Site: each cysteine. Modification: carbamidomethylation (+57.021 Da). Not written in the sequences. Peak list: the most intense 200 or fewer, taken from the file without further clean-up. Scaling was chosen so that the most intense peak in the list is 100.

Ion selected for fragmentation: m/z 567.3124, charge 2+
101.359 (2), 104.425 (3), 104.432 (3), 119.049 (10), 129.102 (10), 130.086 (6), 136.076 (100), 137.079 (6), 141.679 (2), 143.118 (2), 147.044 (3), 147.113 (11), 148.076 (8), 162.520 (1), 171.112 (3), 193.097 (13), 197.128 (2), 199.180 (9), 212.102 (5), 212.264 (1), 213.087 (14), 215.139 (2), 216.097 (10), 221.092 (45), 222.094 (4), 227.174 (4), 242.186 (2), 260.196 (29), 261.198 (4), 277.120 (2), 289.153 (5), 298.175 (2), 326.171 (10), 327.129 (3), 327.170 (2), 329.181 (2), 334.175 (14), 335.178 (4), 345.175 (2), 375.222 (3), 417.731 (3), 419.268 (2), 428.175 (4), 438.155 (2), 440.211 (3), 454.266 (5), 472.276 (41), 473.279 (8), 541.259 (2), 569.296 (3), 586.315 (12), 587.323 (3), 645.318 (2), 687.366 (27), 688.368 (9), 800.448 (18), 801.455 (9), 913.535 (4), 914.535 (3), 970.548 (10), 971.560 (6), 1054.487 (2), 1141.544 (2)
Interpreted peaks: 129.102 y1-H2O, 130.086 y1-NH3, 136.076 imm(Y), 137.079 imm(Y) 13C, 143.118 int(GL-CO), 147.113 y1, 171.112 int(GL), 193.097 a2, 197.128 int(LT-H2O), 199.180 int(LL-CO), 212.102 int(NP), 213.087 int(PD), 215.139 int(LT), 216.097 int(TN), 221.092 b2, 222.094 b2 13C, 227.174 int(LL), 242.186 y2-H2O, 260.196 y2, 261.198 y2 13C, 326.171 int(PDL), 327.129 int(NPD), 329.181 int(LTN), 334.175 b3, 335.178 b3 13C, 375.222 y3, 428.175 int(TNPD), 440.211 int(NPDL), 454.266 y4-H2O, 472.276 y4, 473.279 y4 13C, 569.296 y5-NH3, 586.315 y5, 587.323 y5 13C, 645.318 b6-NH3, 687.366 y6, 688.368 y6 13C, 800.448 y7, 801.455 y7 13C, 913.535 y8, 914.535 y8 13C, 970.548 y9
Leading candidate: YGLLTNPDLK
Confidence in the match: firm, 99%
Formula: C52H84N12O16
Monoisotopic mass: 1132.6128 Da
Mass error: -2.3 ppm
Explained intensity: 88%
From protein: Argininosuccinate synthase (argG, Q7WKW7)
Taxon: Bordetella bronchiseptica
Observed mass: 1132.610 Da
Order taken from the database: none

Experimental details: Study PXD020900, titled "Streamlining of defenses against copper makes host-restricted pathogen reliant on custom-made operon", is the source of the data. The specimen is from Bordetella bronchiseptica. The proteins were cleaved with trypsin. Acquisition was done on Q Exactive.